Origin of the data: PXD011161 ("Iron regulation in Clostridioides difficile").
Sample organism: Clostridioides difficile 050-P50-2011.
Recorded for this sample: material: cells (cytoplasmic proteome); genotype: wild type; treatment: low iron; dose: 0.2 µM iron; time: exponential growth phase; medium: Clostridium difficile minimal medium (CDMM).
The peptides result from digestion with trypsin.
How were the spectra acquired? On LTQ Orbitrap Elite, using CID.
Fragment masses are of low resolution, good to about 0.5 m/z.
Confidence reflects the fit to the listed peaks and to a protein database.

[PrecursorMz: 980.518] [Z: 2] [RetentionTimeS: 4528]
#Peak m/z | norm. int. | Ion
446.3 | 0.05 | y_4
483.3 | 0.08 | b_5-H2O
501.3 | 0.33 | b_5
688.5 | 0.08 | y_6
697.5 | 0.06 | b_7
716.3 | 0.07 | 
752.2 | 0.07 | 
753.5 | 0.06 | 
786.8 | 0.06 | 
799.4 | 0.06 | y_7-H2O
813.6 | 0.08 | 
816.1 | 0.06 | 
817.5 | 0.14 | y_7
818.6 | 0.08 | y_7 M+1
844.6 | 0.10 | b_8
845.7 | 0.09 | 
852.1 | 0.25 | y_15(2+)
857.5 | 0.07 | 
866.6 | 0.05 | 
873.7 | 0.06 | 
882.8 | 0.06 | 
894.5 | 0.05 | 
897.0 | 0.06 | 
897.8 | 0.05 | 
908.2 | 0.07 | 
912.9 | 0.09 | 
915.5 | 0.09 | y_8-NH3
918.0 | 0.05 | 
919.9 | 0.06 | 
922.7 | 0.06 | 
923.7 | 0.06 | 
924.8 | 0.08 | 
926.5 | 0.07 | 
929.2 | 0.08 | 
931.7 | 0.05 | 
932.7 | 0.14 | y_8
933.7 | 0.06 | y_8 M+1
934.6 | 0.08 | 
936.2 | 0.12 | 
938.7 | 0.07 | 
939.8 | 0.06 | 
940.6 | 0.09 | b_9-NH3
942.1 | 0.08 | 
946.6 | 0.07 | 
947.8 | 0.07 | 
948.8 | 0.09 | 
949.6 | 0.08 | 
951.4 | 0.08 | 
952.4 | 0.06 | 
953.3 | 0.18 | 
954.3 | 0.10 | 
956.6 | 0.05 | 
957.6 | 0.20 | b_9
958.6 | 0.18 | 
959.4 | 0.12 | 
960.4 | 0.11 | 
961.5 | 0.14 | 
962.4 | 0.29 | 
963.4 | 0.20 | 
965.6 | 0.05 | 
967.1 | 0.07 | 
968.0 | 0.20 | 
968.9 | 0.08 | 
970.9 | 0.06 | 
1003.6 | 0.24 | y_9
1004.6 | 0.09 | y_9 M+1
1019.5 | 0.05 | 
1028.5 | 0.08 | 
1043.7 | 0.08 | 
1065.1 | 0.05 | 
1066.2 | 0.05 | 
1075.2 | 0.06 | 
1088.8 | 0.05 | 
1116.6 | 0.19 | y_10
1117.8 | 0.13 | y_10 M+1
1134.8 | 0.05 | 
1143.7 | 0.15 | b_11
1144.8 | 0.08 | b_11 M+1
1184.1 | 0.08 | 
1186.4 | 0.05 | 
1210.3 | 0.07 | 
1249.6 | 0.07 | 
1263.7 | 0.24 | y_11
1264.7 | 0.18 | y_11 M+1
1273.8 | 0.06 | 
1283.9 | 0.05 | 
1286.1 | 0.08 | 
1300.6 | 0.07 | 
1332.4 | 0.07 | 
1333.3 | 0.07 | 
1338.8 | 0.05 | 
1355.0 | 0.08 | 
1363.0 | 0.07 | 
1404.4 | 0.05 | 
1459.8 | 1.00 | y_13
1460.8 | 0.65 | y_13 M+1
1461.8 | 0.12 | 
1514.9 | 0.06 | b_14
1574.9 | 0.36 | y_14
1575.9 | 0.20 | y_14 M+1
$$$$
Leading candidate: SGIKDPVFIADEIEGLEK
Reliability: 99%
Modifications: none | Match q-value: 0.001 | Observed mass: 1959.021 Da